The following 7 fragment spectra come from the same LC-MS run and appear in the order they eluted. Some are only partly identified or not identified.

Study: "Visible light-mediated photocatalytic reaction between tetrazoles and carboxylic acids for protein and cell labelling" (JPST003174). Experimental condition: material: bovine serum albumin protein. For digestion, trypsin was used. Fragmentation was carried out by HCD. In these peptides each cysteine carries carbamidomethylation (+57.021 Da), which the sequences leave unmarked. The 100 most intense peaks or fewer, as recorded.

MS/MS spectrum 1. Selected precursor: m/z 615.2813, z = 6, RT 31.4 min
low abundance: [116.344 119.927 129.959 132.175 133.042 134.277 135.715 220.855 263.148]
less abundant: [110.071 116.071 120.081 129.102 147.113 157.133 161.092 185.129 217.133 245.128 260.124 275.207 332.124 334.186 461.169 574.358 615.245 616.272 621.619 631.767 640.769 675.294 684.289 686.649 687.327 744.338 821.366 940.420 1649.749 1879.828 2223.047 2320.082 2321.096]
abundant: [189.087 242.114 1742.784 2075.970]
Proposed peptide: TSALSDKSCESNSPFPVHPGTPECCTHEGLEKK [high]
Molecular formula: C153H240N44O56S3 | Mass error: -0.2 ppm | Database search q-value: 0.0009
Explained peaks:
147.11 y1
275.21 y2
574.36 y5
744.34 y12²⁺
1742.78 y15
1879.83 y16
940.42 y16²⁺
2075.97 y18
2223.05 y19
2320.08 y20
189.09 b2
260.12 b3
640.77 b12²⁺
684.29 b13²⁺
129.10 y1-H2O
242.11 b3-H2O
631.77 b12-H2O²⁺
675.29 b13-H2O²⁺
161.09 a2
157.13 internal-AL-CO
185.13 internal-AL
217.13 internal-PF-CO
245.13 internal-PF
334.19 internal-PVH
110.07 H immonium
120.08 F immonium
133.04 C(cam) immonium
2321.10 y20+i

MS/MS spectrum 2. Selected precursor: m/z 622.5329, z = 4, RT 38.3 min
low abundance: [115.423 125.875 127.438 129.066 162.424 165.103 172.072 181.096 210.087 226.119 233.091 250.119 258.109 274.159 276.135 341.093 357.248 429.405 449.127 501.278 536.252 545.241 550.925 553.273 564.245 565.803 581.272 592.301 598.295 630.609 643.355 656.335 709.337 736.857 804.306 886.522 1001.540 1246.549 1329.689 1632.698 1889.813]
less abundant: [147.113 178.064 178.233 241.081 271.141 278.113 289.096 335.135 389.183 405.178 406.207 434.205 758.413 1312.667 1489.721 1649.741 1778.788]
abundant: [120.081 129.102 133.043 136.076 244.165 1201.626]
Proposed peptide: YNGVFQECCQAEDKGACLLPK [very high]
Molecular formula: C105H163N29O35S3 | Mass error: -0.1 ppm | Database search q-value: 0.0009 | Taxon: Bos taurus
Explained peaks:
147.11 y1
244.17 y2
357.25 y3
758.41 y7
886.52 y8
1001.54 y9
501.28 y9²⁺
565.80 y10²⁺
1201.63 y11
1329.69 y12
1489.72 y13
1649.74 y14
1778.79 y15
278.11 b2
335.14 b3
434.21 b4
581.27 b5
709.34 b6
129.10 y1-H2O
592.30 y11-H2O²⁺
1312.67 y12-NH3
656.34 y12-H2O²⁺
736.86 y13-NH3²⁺
1632.70 y14-NH3
1889.81 y16-NH3
564.25 b5-NH3
250.12 a2
406.21 a4
129.07 internal-GA
172.07 internal-NG
258.11 internal-QE
271.14 internal-NGV
276.14 internal-FQ
289.10 internal-CQ
405.18 internal-FQE
449.13 internal-CCQ
120.08 F immonium
133.04 C(cam) immonium
136.08 Y immonium

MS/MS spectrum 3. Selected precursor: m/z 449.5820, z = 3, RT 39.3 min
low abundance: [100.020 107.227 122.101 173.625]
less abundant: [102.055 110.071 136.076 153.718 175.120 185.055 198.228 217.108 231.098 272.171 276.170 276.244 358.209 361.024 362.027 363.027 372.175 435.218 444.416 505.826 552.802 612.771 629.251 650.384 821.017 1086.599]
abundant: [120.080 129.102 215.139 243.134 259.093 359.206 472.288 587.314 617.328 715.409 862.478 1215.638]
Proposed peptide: IEELFKDLSPR [very high]
Molecular formula: C61H99N15O19 | Mass error: +0.0 ppm | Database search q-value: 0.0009
Explained peaks:
175.12 y1
272.17 y2
359.21 y3
472.29 y4
587.31 y5
715.41 y6
358.21 y6²⁺
862.48 y7
552.80 y9²⁺
617.33 y10²⁺
243.13 b2
372.18 b3
1086.60 y9-H2O
1215.64 y10-H2O
215.14 a2
231.10 internal-EE-CO
259.09 internal-EE
276.17 internal-FK
102.06 E immonium
120.08 F immonium

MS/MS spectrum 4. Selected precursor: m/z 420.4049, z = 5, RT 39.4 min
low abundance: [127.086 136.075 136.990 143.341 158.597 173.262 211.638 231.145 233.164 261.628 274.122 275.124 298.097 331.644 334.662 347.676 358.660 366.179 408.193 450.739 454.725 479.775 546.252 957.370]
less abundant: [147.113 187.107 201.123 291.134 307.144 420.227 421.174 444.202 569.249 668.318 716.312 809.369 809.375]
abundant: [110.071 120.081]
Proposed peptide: VPGNYHFLFDVDLHHCK [very high]
Molecular formula: C97H136N26O25S | Mass error: -0.5 ppm | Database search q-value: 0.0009 | Taxon: Bos taurus
Explained peaks:
147.11 y1
307.14 y2
444.20 y3
291.13 y4²⁺
347.68 y5²⁺
809.38 y6
454.73 y7²⁺
668.32 b6
334.66 b6²⁺
408.19 b7²⁺
275.12 internal-HH
298.10 internal-HC
366.18 internal-DLH
569.25 internal-PGNYH
716.31 internal-PGNYHF
110.07 H immonium
120.08 F immonium
136.08 Y immonium

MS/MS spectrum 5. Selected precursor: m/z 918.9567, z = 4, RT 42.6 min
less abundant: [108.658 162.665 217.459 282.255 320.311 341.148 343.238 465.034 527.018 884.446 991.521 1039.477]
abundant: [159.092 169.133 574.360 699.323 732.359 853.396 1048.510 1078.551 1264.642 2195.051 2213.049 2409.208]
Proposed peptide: LGVHALSCHGWILGEHGDSSVPVWSGM(ox)NVAGVSLK [low]
Explained peaks:
574.36 y6
991.52 y10
1078.55 y11
1264.64 y12
884.45 b16²⁺
2213.05 b21
2409.21 b23
1048.51 b20-H2O²⁺
2195.05 b21-H2O
159.09 W immonium

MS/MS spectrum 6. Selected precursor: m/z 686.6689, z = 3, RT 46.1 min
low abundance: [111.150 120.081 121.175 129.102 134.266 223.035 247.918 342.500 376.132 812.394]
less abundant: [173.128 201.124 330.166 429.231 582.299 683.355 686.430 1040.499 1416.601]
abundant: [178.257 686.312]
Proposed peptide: TVEVPMM(ox)TLDLETPYFR [low]; else TVEVPM(ox)MTLDLETPYFR [low]
Explained peaks under the best match:
582.30 y4
683.36 y5
812.39 y6
1040.50 y8
201.12 b2
330.17 b3
429.23 b4
173.13 a2
120.08 F immonium

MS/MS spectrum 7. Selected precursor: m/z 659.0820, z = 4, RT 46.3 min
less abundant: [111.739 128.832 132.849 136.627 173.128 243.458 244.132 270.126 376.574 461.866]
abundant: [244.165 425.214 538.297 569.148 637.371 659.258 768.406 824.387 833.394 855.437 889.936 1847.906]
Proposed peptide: VCKDLASLGRDDFTSLSMVLYSR [high]
Molecular formula: C113H185N31O37S2 | Mass error: -0.0 ppm | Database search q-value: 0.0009 | Taxon: Bos taurus
Explained peaks:
425.21 y3
538.30 y4
637.37 y5
768.41 y6
855.44 y7
833.39 b15²⁺
889.94 b16²⁺
824.39 b15-H2O²⁺
1847.91 b17-H2O